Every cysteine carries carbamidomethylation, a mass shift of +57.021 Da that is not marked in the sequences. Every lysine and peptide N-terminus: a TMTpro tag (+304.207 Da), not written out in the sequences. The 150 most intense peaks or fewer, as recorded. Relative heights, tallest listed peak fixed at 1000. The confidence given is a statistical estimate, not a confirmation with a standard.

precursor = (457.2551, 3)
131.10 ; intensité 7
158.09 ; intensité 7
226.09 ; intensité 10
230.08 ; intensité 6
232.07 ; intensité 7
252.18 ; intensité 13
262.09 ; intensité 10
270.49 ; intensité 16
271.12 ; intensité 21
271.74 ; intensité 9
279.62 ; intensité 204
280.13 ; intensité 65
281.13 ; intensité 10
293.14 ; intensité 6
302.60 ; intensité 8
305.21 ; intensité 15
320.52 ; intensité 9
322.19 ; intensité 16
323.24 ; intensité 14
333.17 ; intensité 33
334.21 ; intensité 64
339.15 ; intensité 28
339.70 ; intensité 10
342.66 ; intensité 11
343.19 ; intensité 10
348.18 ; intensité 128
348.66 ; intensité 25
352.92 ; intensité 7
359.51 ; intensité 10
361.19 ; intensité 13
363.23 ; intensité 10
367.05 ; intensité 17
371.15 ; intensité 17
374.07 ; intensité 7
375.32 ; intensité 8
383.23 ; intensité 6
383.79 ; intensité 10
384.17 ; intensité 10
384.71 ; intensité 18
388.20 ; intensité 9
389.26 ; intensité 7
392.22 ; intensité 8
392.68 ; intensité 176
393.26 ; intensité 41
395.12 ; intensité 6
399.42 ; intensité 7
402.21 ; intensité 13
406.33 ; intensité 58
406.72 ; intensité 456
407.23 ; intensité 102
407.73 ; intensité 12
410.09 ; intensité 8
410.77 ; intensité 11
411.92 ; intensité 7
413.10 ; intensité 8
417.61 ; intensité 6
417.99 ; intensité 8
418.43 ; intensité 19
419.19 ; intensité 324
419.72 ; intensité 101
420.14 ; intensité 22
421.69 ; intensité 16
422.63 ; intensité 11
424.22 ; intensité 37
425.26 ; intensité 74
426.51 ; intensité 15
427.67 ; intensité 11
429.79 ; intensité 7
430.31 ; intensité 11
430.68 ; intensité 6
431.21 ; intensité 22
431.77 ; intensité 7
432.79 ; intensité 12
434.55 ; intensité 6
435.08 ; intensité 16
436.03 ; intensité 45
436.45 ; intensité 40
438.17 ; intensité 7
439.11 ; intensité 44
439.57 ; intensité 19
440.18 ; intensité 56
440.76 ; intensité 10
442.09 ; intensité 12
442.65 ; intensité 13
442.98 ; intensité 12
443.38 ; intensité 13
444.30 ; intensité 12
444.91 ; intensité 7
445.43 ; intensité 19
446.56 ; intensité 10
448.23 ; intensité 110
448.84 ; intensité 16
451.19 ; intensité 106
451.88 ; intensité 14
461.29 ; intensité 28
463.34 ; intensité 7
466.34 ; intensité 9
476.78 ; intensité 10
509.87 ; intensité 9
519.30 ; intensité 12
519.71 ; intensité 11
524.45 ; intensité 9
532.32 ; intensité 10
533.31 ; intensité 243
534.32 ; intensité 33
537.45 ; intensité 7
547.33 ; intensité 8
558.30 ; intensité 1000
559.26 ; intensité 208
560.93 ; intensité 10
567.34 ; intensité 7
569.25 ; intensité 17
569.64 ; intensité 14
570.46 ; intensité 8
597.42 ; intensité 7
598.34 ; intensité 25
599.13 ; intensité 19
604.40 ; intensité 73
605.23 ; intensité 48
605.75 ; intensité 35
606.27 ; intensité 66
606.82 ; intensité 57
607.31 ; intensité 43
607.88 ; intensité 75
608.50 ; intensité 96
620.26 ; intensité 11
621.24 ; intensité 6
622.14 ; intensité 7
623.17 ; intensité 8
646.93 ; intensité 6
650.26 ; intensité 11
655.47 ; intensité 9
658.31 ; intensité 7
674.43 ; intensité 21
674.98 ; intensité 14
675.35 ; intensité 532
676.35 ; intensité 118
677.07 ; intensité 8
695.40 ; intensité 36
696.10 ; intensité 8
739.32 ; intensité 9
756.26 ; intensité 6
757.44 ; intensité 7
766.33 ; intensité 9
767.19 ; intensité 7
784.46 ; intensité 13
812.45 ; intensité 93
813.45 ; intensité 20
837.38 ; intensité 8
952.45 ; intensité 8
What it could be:
1) LDAAHPQTGR, high
Formula: C52[13C]7H97N17[15N]2O18; Error: +0.0 ppm; Intensity explained: 58%; Bonds covered: 7 of 9; Protein's organism: Streptomyces formicae; Observed mass: 1368.743 Da; Termini: one end was not made by the enzyme; Residues the ladder does not order: L1-D2, T8-G9
Labelled peaks:
y5 558.30
b4 675.35
b5++ 406.72
y8++ 419.19
b2 533.31
y5 13C 559.26
y5++ 279.62
y6++ 348.18
b4 13C 676.35
precursor-H2O+++ 451.19
b5 812.45
b3 604.40
y6 695.40
b2 13C 534.32
y3 333.17
y4 461.29
y6-H2O++ 339.15
b9++ 598.34
b5 13C 813.45

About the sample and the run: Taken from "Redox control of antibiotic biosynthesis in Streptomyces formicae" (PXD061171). Sample from Streptomyces formicae. Experimental condition: material: whole-cell biomass; medium: SFM agar; time: 5 days growth. Digestion: trypsin. Run on Orbitrap Eclipse, fragmented with CID. Fragment tolerance: 0.5 m/z.